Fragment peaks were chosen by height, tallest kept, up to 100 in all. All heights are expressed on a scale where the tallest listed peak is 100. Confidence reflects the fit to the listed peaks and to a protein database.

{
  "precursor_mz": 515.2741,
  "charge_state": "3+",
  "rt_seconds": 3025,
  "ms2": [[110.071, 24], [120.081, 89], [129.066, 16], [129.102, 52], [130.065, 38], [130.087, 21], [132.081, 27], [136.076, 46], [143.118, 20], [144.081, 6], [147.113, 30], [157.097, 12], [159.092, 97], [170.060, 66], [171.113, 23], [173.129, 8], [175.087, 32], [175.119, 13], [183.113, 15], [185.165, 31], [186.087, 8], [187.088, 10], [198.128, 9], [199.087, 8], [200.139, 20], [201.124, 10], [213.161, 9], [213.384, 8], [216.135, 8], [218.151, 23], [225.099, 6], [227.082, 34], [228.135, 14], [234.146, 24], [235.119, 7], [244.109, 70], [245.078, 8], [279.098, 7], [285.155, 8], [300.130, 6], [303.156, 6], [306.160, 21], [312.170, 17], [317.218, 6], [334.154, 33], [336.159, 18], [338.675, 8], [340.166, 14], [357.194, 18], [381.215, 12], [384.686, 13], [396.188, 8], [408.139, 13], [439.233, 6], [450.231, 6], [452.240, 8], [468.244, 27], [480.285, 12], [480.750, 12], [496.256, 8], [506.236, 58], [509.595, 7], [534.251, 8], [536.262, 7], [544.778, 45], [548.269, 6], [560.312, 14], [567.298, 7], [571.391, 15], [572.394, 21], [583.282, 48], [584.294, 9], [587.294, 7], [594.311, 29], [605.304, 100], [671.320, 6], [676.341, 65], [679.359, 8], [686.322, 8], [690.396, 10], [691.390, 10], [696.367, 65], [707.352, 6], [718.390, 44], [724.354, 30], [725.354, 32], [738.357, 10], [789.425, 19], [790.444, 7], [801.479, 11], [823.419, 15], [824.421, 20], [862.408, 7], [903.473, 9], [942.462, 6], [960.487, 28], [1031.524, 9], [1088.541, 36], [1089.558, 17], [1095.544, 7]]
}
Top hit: WGIVGAGNIAHSFSK 0.99
PTMs: none
Theoretical neutral mass: 1542.7943 Da
Precursor mass error: +4.0 ppm
Share of listed intensity explained: 51%
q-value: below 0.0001
Precursor neutral mass: 1542.800 Da
Labelled peaks: 605.304 y5; 159.092 immonium W; 120.081 immonium F; 244.109 b2; 676.341 y6; 129.102 y1-H2O; 544.778 y11²⁺; 1088.541 y11; 185.165 int(IV-CO); 147.113 y1; 594.311 y12²⁺; 960.487 y9; 468.244 y4; 110.071 immonium H; 234.146 y2; 171.113 int(GI); 130.087 y1-NH3; 143.118 int(GI-CO); 200.139 int(NI-CO); 789.425 y7; 357.194 b3; 129.066 int(GA); 228.135 int(NI); 381.215 y3; 480.750 y9²⁺; 157.097 int(VG); 738.357 b8-NH3; 1031.524 y10; 903.473 y8; 213.161 int(IV); 679.359 y14²⁺; 338.675 y6²⁺; 452.240 y8²⁺; 186.087 int(GAG); 285.155 int(GNI); 216.135 y2-H2O; 509.595 prec-NH3³⁺; 587.294 y5-H2O; 536.262 y11-NH3²⁺; 225.099 int(HS); 300.130 int(GAGN); 303.156 y5²⁺; 450.231 y4-H2O
Probable co-eluting peptide: YRADVLVEDYVAK [z=3] - 218.151 y2; 317.218 y3; 480.285 y4; 506.236 b4; 718.390 b6; 724.354 y6; 823.419 y7

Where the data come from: Organism(s): Maribacter sp. MAR_2009_72. Sample details: strain: MAR_2009_72 (DSM 29384); material: cells; medium: HaHa_100V with 0.3 g/L casamino acids; treatment: galactose; dose: 2 g/L; time: harvest at OD600 0.25. Protein cleavage by trypsin. MS instrument: Q Exactive HF | fragmentation: HCD.